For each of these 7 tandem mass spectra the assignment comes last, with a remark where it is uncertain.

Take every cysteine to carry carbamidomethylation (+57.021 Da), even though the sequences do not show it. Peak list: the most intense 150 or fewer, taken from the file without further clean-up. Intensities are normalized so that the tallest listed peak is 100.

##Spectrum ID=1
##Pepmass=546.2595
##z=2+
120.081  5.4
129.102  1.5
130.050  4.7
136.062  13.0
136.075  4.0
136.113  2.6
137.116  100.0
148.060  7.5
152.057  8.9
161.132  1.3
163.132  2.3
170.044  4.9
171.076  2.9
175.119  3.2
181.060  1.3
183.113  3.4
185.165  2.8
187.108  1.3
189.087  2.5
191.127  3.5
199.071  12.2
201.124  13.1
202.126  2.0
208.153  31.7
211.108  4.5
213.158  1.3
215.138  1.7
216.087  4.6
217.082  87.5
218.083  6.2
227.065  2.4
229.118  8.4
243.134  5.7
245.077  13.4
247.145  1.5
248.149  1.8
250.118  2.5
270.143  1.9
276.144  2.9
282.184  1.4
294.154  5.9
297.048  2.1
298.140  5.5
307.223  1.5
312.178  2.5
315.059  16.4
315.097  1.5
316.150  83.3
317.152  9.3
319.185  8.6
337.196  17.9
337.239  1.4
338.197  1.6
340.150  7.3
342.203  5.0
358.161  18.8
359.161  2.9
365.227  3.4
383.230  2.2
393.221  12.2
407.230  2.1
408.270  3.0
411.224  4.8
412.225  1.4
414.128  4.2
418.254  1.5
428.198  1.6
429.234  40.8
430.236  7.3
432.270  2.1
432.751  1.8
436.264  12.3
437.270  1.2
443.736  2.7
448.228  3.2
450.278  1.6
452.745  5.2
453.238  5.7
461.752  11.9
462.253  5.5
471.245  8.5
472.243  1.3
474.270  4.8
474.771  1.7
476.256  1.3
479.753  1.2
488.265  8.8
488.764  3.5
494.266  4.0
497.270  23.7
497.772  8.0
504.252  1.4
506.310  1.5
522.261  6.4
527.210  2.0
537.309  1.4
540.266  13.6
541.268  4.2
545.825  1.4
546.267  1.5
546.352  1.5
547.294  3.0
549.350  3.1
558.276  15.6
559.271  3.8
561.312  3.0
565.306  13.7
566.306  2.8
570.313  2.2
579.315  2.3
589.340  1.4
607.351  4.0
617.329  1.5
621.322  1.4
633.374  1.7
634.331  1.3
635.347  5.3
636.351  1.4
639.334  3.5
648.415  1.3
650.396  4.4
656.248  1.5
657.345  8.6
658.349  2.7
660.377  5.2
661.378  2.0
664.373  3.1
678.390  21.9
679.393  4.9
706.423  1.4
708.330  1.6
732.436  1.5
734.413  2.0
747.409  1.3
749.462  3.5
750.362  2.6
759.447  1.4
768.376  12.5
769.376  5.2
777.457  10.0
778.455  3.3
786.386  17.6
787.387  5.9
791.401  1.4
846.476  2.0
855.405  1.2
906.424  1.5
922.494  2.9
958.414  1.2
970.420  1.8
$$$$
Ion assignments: 148.060 y1; 315.059 y2; 414.128 y3; 527.210 y4; 656.248 y5; 208.153 b2; 337.196 b3; 436.264 b4; 565.306 b5; 678.390 b6; 777.457 b7; 130.050 y1-H2O; 217.082 y2-H3PO4; 297.048 y2-H2O; 316.150 y3-H3PO4; 429.234 y4-H3PO4; 558.276 y5-H3PO4; 657.345 y6-H3PO4; 786.386 y7-H3PO4; 922.494 y8-H3PO4; 461.752 y8-H3PO4++; 191.127 b2-NH3; 319.185 b3-H2O; 418.254 b4-H2O; 660.377 b6-H2O; 759.447 b7-H2O; 846.476 b8-H3PO4; 408.270 a4; 537.309 a5; 650.396 a6; 749.462 a7; 497.270 p-H3PO4++; 185.165 internal LV-CO; 201.124 internal EV-CO; 211.108 internal EV-H2O; 213.158 internal LV; 215.138 internal EL-CO; 229.118 internal EV; 243.134 internal EL; 340.150 internal EVE-H2O; 342.203 internal VEL; 358.161 internal EVE; 365.227 internal K(+8)EV; 471.245 internal EVEL; 494.266 internal K(+8)EVE; 202.126 internal EV-CO 13C; 218.083 y2-H3PO4 13C; 317.152 y3-H3PO4 13C; 338.197 b3 13C; 359.161 internal EVE 13C; 430.236 y4-H3PO4 13C; 437.270 b4 13C; 462.253 y8-H3PO4++ 13C; 472.243 internal EVEL 13C; 497.772 p-H3PO4++ 13C; 559.271 y5-H3PO4 13C; 566.306 b5 13C; 658.349 y6-H3PO4 13C; 661.378 b6-H2O 13C; 679.393 b6 13C; 778.455 b7 13C; 787.387 y7-H3PO4 13C
Sequence: AK(+8)EVELVS(ph)E (prob. 0.99)
Calculated monoisotopic mass: 1090.5039 Da; Precursor error: +0.5 ppm; Cleavages seen: 7 of 8; Stretches of unproven order: A1-K2

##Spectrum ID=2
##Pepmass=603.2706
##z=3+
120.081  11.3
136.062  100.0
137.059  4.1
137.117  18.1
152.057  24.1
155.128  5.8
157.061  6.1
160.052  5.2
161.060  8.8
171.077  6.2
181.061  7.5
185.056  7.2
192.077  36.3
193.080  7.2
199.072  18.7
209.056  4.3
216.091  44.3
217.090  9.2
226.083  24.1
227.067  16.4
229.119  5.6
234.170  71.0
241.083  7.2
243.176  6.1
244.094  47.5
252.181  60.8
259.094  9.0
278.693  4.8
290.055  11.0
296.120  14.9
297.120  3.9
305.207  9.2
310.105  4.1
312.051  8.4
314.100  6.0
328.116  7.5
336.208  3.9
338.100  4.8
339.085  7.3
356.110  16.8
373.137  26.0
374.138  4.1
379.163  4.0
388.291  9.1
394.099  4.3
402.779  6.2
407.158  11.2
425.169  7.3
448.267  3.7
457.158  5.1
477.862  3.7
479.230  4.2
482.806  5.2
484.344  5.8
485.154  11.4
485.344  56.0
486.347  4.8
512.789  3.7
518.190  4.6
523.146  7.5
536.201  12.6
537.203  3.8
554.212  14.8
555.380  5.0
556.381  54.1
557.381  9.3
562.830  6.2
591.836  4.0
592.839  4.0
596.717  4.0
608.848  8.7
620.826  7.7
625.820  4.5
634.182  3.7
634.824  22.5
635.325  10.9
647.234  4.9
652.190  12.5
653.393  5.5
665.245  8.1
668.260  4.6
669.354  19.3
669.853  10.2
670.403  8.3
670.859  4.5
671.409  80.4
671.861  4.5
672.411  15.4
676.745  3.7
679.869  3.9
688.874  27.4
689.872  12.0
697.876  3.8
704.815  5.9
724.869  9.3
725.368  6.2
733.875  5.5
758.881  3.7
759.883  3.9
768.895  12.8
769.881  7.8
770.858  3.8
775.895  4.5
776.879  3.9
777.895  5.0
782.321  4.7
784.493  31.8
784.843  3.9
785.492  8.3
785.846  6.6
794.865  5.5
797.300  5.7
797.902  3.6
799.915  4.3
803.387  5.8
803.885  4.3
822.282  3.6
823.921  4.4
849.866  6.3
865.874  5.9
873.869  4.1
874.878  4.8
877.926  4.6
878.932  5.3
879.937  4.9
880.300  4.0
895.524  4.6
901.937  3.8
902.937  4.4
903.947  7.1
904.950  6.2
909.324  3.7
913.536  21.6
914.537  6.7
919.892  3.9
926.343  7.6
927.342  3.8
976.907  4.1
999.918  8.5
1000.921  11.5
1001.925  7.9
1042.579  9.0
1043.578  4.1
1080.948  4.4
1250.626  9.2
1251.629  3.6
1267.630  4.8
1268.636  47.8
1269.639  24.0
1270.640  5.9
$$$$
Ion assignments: 155.128 y1; 252.181 y2; 388.291 y3; 485.344 y4; 243.176 y4++; 556.381 y5; 278.693 y5++; 671.409 y6; 336.208 y6++; 784.493 y7; 913.536 y8; 1042.579 y9; 479.230 y12+++; 244.094 b2; 373.137 b3; 137.117 y1-H2O; 234.170 y2-H2O; 653.393 y6-H2O; 895.524 y8-H2O; 448.267 y8-H2O++; 512.789 y9-H2O++; 620.826 y11-H3PO4++; 669.354 y12-H3PO4++; 733.875 y13-H3PO4++; 226.083 b2-H2O; 227.067 b2-NH3; 356.110 b3-NH3; 668.260 b6-H3PO4; 797.300 b7-H3PO4; 926.343 b8-H3PO4; 229.119 internal ID; 241.083 internal EE-H2O; 259.094 internal EE; 305.207 internal APK(+8); 394.099 internal EPS(ph); 523.146 internal EEPS(ph); 652.190 internal PS(ph)EEE; 374.138 b3 13C; 486.347 y4 13C; 557.381 y5 13C; 669.853 y12-H3PO4++ 13C; 672.411 y6 13C; 785.492 y7 13C; 914.537 y8 13C; 927.342 b8-H3PO4 13C; 1043.578 y9 13C
Sequence: NEEPS(ph)EEEIDAPK(+8)PK(+8) (prob. 0.99)
Calculated monoisotopic mass: 1806.7896 Da; Precursor error: +0.2 ppm; Cleavages seen: 11 of 14; Stretches of unproven order: N1-E2, P4-E6

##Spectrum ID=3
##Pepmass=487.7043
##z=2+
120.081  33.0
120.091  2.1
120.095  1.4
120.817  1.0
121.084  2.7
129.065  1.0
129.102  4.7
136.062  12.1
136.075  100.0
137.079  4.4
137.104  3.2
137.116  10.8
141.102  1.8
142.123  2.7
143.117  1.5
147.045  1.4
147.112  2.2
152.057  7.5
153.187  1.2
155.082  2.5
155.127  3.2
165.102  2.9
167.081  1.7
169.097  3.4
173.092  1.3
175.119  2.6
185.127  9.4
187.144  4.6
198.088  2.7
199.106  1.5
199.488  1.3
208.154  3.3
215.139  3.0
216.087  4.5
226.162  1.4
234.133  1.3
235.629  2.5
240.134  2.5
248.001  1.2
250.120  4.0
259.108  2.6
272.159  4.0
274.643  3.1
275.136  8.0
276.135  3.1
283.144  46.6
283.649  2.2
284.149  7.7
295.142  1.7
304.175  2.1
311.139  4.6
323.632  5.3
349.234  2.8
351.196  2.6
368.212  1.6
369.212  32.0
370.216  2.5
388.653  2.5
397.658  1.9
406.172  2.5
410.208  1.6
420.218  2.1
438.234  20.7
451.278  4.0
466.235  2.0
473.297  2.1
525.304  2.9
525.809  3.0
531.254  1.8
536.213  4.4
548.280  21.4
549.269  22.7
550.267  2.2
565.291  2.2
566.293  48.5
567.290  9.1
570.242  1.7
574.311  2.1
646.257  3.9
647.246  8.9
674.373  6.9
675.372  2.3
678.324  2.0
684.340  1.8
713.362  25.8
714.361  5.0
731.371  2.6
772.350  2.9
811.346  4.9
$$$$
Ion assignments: 185.127 y1; 272.159 y2; 369.212 y3; 536.213 y4; 406.172 y6++; 311.139 b2; 351.196 y3-H2O; 438.234 y4-H3PO4; 566.293 y5-H3PO4; 646.257 y5-H2O; 647.246 y5-NH3; 323.632 y5-H2O++; 713.362 y6-H3PO4; 397.658 y6-NH3++; 283.144 a2; 276.135 internal FQ; 120.081 imm. F; 136.075 imm. Y; 137.079 imm. Y 13C; 284.149 a2 13C; 370.216 y3 13C; 567.290 y5-H3PO4 13C; 714.361 y6-H3PO4 13C
Sequence: YFQS(ph)PSR(+10) (prob. 0.99)
Calculated monoisotopic mass: 973.3934 Da; Precursor error: +0.6 ppm; Cleavages seen: 6 of 6; Stretches of unproven order: none

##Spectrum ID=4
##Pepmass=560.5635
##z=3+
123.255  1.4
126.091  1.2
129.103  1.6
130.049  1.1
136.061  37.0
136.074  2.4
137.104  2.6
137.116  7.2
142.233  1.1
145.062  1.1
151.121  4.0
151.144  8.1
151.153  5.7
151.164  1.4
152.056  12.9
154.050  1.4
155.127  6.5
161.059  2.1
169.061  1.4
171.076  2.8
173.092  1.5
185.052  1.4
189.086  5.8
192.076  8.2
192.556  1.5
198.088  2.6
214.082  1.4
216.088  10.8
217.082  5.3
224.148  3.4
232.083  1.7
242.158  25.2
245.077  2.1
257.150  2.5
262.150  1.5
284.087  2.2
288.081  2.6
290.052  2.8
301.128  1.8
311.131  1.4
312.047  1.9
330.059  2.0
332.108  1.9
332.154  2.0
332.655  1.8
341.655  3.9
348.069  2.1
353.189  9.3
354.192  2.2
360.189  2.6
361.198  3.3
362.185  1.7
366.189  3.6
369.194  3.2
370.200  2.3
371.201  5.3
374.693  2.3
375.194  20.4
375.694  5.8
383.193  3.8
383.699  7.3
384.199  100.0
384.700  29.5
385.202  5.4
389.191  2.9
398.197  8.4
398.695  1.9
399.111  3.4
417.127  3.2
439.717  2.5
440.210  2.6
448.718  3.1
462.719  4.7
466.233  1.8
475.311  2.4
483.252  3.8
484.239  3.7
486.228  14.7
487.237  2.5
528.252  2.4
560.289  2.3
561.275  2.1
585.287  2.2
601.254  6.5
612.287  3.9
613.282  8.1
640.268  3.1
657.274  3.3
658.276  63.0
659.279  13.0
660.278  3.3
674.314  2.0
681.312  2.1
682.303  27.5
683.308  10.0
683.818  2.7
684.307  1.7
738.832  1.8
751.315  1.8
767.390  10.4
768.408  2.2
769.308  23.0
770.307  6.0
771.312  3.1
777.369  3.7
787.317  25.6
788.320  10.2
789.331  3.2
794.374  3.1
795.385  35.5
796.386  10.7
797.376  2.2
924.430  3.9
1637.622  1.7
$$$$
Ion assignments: 155.127 y1; 242.158 y2; 371.201 y3; 486.228 y4; 601.254 y5; 301.128 y5++; 658.276 y6; 787.317 y7; 217.082 b2; 383.193 b3; 484.239 b4; 613.282 b5; 137.116 y1-H2O; 224.148 y2-H2O; 353.189 y3-H2O; 640.268 y6-H2O; 769.308 y7-H2O; 466.233 b4-H2O; 682.303 b6-H3PO4; 341.655 b6-H3PO4++; 795.385 b7-H3PO4; 398.197 b7-H3PO4++; 924.430 b8-H3PO4; 462.719 b8-H3PO4++; 189.086 a2; 585.287 a5; 245.077 internal DE; 288.081 internal GDD; 332.108 internal DES; 417.127 internal EGDD; 354.192 y3-H2O 13C; 398.695 b7-H3PO4++ 13C; 487.237 y4 13C; 659.279 y6 13C; 660.278 y6 13C2; 683.308 b6-H3PO4 13C; 684.307 b6-H3PO4 13C2; 770.307 y7-H2O 13C; 771.312 y7-H2O 13C2; 788.320 y7 13C; 789.331 y7 13C2; 796.386 b7-H3PO4 13C; 797.376 b7-H3PO4 13C2
Sequence: SER(+10)TES(ph)LEGDDESK(+8) (prob. 0.99)
Calculated monoisotopic mass: 1678.6690 Da; Precursor error: -0.2 ppm; Cleavages seen: 11 of 13; Stretches of unproven order: S1-E2, S6-L7

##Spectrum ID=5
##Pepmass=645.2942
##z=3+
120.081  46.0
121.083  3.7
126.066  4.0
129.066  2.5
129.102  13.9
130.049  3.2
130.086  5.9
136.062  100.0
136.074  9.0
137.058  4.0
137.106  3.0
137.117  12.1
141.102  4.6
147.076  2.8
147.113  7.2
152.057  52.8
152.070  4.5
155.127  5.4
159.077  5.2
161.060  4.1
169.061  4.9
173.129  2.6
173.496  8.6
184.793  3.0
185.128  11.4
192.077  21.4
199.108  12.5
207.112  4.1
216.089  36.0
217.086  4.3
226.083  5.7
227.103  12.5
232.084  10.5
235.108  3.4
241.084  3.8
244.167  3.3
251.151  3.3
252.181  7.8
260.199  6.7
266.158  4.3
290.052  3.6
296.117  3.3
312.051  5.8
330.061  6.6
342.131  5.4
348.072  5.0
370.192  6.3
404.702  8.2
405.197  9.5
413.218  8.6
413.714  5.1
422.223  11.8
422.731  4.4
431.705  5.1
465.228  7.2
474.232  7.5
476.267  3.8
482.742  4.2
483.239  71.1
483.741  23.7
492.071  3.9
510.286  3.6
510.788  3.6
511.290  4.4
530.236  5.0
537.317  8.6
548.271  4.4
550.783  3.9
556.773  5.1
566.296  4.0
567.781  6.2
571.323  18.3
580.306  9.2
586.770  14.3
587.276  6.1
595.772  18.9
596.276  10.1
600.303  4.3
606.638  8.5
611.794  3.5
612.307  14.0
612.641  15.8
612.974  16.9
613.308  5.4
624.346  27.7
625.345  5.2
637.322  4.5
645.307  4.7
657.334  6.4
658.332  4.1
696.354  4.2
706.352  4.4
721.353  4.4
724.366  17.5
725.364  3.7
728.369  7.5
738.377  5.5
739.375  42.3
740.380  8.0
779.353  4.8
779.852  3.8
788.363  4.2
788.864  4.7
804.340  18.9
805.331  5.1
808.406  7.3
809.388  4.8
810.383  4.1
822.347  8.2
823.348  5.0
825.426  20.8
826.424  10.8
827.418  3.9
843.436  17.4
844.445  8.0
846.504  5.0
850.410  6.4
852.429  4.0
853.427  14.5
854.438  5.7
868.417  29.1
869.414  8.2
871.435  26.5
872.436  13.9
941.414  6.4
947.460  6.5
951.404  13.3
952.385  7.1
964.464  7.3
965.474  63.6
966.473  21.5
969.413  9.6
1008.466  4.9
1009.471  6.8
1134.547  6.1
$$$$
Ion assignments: 185.128 y1; 537.317 y4; 624.346 y5; 739.375 y6; 370.192 y6++; 868.417 y7; 965.474 y8; 483.239 y8++; 556.773 y9++; 159.077 b2; 511.290 b5; 822.347 b8; 969.413 b9; 850.410 y7-H2O; 947.460 y8-H2O; 474.232 y8-H2O++; 580.306 b6-H3PO4; 724.366 b8-H3PO4; 804.340 b8-H2O; 871.435 b9-H3PO4; 951.404 b9-H2O; 952.385 b9-NH3; 941.414 a9; 199.108 internal PE-CO; 207.112 internal SF-CO; 227.103 internal PE; 235.108 internal SF; 266.158 internal K(+8)E; 342.131 internal PED; 120.081 imm. F; 121.083 imm. F 13C; 483.741 y8++ 13C; 625.345 y5 13C; 725.364 b8-H3PO4 13C; 740.380 y6 13C; 805.331 b8-H2O 13C; 823.348 b8 13C; 869.414 y7 13C; 872.436 b9-H3PO4 13C; 966.473 y8 13C
Sequence: ASSR(+10)VS(ph)GSFPEDSSK(+8)ER(+10) (prob. 0.85); ASS(ph)R(+10)VSGSFPEDSSK(+8)ER(+10) (prob. 0.10)
Same sequence; the site is what is uncertain.
Calculated monoisotopic mass: 1932.8573 Da; Precursor error: +1.8 ppm; Cleavages seen: 9 of 16; Stretches of unproven order: A1-S2, S3-V5, S6-S8, S14-E16

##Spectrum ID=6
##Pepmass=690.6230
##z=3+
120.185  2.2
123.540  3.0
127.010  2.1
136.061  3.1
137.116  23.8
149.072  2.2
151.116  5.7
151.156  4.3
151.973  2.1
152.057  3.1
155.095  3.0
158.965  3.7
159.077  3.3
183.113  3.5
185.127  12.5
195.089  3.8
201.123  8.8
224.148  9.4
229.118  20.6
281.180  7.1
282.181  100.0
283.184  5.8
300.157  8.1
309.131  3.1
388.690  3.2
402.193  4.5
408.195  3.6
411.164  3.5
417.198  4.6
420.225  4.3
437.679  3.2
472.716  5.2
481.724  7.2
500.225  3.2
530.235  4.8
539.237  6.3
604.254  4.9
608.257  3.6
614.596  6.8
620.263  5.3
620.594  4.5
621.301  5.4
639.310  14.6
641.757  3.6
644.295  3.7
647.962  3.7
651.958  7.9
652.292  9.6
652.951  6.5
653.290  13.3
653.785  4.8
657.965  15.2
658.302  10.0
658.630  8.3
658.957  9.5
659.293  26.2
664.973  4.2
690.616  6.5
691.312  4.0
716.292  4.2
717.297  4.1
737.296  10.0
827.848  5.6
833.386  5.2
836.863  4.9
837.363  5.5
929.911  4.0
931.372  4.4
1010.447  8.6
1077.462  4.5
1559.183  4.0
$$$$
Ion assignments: 185.127 y1; 282.181 y2; 737.296 y6; 437.679 y7++; 931.372 y8; 614.596 y16+++; 229.118 b2; 300.157 b3; 1010.447 b9; 639.310 y6-H3PO4; 388.690 y7-H3PO4++; 833.386 y8-H3PO4; 417.198 y8-H3PO4++; 481.724 y9-H3PO4++; 1077.462 y10-H3PO4; 539.237 y10-H3PO4++; 836.863 y15-H3PO4++; 929.911 y17-H3PO4++; 201.123 a2; 657.965 p-H3PO4+++; 690.616 p+++; 159.077 internal AS; 195.089 internal GH; 224.148 internal SK(+8); 411.164 internal EGHS; 283.184 y2 13C; 658.302 p-H3PO4+++ 13C; 658.630 p-H3PO4+++ 13C2; 658.957 p-H3PO4+++ 13C3; 837.363 y15-H3PO4++ 13C
Sequence: IDASK(+8)NEEDEGHSNSS(ph)PR(+10) (prob. 0.85); IDASK(+8)NEEDEGHSNS(ph)SPR(+10) (prob. 0.05); IDASK(+8)NEEDEGHS(ph)NSSPR(+10) (prob. 0.05)
Same sequence; the site is what is uncertain.
Calculated monoisotopic mass: 2068.8454 Da; Precursor error: +0.9 ppm; Cleavages seen: 8 of 17; Stretches of unproven order: I1-D2, S4-D9, S13-S16

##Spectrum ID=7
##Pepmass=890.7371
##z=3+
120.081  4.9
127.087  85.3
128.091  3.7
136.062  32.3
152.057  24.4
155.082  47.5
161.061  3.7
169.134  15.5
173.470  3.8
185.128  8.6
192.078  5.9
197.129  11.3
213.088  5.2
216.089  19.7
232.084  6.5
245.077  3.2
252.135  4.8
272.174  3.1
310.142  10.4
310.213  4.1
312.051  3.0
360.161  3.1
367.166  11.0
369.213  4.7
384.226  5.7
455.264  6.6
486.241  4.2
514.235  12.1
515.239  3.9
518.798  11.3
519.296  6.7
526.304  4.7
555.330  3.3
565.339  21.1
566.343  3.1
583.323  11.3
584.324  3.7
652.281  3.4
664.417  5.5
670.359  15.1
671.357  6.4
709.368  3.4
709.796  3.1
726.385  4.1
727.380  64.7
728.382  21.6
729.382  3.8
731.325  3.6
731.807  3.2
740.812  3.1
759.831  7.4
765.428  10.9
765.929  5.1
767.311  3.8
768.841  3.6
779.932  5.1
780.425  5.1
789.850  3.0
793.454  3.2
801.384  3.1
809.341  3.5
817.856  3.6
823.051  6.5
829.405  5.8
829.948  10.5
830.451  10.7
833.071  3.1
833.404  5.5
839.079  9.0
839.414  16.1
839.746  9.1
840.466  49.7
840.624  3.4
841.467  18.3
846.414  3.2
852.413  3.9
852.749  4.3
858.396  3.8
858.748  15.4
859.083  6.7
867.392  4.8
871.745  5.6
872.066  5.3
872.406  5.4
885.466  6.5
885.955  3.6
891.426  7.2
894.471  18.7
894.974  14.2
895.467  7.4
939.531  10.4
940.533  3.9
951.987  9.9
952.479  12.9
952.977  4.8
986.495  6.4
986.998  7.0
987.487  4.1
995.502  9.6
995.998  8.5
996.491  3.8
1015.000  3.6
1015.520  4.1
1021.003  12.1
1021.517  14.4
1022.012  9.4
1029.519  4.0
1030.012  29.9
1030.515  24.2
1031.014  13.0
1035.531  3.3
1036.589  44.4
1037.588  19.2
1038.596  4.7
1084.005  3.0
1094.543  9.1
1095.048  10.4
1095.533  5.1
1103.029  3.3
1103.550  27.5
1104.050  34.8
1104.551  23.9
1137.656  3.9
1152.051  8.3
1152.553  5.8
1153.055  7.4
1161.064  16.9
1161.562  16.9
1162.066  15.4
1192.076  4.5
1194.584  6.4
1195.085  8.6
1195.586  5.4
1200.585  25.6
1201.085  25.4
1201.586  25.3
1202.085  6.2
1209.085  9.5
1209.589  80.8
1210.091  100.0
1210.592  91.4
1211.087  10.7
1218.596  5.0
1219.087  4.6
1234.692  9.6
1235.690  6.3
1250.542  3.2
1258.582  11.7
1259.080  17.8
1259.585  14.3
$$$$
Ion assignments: 185.128 y1; 384.226 y4; 455.264 y5; 526.304 y6; 583.323 y7; 670.359 y8; 727.380 y9; 840.466 y10; 939.531 y11; 1036.589 y12; 518.798 y12++; 1234.692 y14; 765.428 y16++; 829.948 y17++; 894.471 y18++; 951.987 y19++; 1258.582 y24++; 871.745 y25+++; 155.082 b2; 252.135 b3; 367.166 b4; 514.235 b5; 709.368 y9-H2O; 885.466 y18-H2O++; 885.955 y18-NH3++; 986.495 y20-H3PO4++; 1030.012 y21-H3PO4++; 1103.550 y22-H3PO4++; 1161.064 y23-H3PO4++; 1209.589 y24-H3PO4++; 768.841 b14-H3PO4++; 127.087 a2; 486.241 a5; 169.134 internal PV-CO; 197.129 internal PV; 213.088 internal PD; 245.077 internal DE; 310.142 internal PPD; 310.213 internal PVL; 360.161 internal PDF; 565.339 internal PTPVLG; 120.081 imm. F; 128.091 a2 13C; 515.239 b5 13C; 519.296 y12++ 13C; 566.343 internal PTPVLG 13C; 584.324 y7 13C; 671.357 y8 13C; 728.382 y9 13C; 729.382 y9 13C2; 765.929 y16++ 13C; 830.451 y17++ 13C; 841.467 y10 13C; 872.066 y25+++ 13C; 872.406 y25+++ 13C2; 894.974 y18++ 13C; 895.467 y18++ 13C2; 940.533 y11 13C; 952.479 y19++ 13C; 952.977 y19++ 13C2; 986.998 y20-H3PO4++ 13C; 987.487 y20-H3PO4++ 13C2; 1030.515 y21-H3PO4++ 13C; 1031.014 y21-H3PO4++ 13C2; 1037.588 y12 13C; 1038.596 y12 13C2; 1104.050 y22-H3PO4++ 13C; 1104.551 y22-H3PO4++ 13C2; 1161.562 y23-H3PO4++ 13C; 1162.066 y23-H3PO4++ 13C2; 1210.091 y24-H3PO4++ 13C; 1210.592 y24-H3PO4++ 13C2; 1211.087 y24-H3PO4++ 13C3; 1235.690 y14 13C; 1259.080 y24++ 13C; 1259.585 y24++ 13C2
Sequence: GPPDFSS(ph)DEER(+10)EPTPVLGSGAAAAGR(+10) (prob. 0.55); GPPDFS(ph)SDEER(+10)EPTPVLGSGAAAAGR(+10) (prob. 0.45)
Same sequence; the site is what is uncertain.

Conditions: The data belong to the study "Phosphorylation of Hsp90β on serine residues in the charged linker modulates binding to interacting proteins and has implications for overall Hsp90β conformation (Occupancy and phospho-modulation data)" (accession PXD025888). organism=Homo sapiens. Human Hsp90β phosphorylation at two linker serines was measured in cultured cell lines by targeted mass spectrometry, and compared across stresses, drugs and cellular compartments. Wild type and a non-phosphorylatable double alanine mutant were also compared for interacting proteins. Spectra were acquired on Orbitrap Fusion.